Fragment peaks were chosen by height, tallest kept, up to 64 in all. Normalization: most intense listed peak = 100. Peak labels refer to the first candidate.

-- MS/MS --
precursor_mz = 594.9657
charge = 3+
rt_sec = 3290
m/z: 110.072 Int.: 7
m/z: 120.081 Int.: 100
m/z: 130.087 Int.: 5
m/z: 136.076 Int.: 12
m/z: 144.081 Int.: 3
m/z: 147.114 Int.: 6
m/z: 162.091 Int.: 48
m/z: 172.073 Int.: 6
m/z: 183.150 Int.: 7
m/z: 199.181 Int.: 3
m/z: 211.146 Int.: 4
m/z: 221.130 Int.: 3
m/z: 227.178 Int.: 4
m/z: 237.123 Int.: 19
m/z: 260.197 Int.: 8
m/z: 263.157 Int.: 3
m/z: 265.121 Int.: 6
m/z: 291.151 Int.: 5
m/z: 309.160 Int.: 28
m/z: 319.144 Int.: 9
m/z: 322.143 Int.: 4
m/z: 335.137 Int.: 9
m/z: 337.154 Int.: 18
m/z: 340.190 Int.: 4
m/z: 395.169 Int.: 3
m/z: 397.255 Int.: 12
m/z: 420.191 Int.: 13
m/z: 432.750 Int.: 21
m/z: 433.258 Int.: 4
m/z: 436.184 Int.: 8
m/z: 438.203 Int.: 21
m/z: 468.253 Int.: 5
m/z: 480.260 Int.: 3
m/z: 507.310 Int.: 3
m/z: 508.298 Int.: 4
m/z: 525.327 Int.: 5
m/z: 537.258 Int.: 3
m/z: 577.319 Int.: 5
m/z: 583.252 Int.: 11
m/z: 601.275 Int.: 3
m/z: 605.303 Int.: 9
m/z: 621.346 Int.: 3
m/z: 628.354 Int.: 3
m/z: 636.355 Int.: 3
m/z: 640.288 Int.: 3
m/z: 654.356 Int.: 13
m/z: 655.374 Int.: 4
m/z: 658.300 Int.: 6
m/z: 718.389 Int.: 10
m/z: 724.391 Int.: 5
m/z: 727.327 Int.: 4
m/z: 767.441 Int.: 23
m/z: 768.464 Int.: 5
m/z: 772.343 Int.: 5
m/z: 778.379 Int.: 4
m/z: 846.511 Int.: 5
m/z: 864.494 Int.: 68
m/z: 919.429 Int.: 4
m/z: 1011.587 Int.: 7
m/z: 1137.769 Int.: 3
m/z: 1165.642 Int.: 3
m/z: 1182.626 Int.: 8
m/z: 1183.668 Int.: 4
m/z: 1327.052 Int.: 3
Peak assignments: y1 (147.11), y2 (260.20), y3 (397.26), y4²⁺ (263.16), y5 (654.36), y6 (767.44), y7 (864.49), y7²⁺ (432.75), y10 (1182.63), b2 (337.15), b3 (438.20), y1-NH3 (130.09), y5-H2O (636.36), b2-H2O (319.14), b3-H2O (420.19), b4-H2O (583.25), a1 (162.09), a2 (309.16), internal GN (172.07), internal PL-CO (183.15), internal PL (211.15), internal TY-CO (237.12), internal TY (265.12), internal TYG (322.14), internal YGN (335.14), internal EQH (395.17), internal TYGN (436.18), internal PLEQH (605.30), internal PLEQHL (718.39), imm(H) (110.07), imm(F) (120.08), imm(Y) (136.08)
Proposed sequence: [Acetyl]-FFTYGNFPLEQHLK
P(correct): 99%
Modifications: acetylation on the N-terminus
Formula: C87H119N19O22
Theoretical neutral mass: 1781.8777 Da
Precursor error: -1.4 ppm
Matched intensity: 80%
Species: Homo sapiens
Measured neutral mass: 1781.875 Da
Stretches of unproven order: F1-F2, G5-F7

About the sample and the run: The sample was obtained from Homo sapiens. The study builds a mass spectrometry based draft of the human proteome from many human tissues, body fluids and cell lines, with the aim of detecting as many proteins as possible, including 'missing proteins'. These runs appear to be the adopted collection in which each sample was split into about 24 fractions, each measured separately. Proteolysis: trypsin. Fragmentation used: HCD.